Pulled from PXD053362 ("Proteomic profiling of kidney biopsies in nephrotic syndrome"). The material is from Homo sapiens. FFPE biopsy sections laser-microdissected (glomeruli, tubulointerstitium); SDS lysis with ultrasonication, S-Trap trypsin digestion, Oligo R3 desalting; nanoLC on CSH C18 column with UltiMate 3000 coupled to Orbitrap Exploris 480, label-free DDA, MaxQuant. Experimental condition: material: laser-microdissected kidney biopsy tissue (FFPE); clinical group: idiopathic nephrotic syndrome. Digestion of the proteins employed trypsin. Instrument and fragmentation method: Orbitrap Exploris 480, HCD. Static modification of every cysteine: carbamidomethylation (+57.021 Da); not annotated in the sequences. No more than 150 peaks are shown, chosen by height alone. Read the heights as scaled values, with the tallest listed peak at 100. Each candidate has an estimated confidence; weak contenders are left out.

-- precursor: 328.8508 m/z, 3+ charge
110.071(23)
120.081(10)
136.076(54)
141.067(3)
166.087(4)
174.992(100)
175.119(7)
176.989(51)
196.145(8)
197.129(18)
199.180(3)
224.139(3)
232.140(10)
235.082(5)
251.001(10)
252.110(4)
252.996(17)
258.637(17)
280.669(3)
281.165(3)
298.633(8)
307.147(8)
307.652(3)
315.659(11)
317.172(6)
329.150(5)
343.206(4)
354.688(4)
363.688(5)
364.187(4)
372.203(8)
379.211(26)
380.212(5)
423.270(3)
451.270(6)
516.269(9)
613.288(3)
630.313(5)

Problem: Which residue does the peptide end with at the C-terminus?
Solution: Residue: arginine (R).

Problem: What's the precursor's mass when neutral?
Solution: It comes to 983.531 Da, via (m/z − 1.00728) × 3.

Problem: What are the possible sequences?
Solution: QLLNHFGR, high, 99%

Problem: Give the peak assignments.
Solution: 110.071 is imm H, 120.081 is imm F, 175.119 is y1, 224.139 is b2-H2O, 232.140 is y2, 258.637 is y4^2, 307.147 is y5-NH3^2, 315.659 is y5^2, 363.688 is y6-NH3^2, 364.187 is y6-NH3^2 isotope, 372.203 is y6^2, 379.211 is y3, 380.212 is y3 isotope, 451.270 is b4-H2O, 516.269 is y4, 613.288 is y5-NH3, 630.313 is y5

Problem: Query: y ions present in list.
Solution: y1, y2, y3, y4, y5 and y6.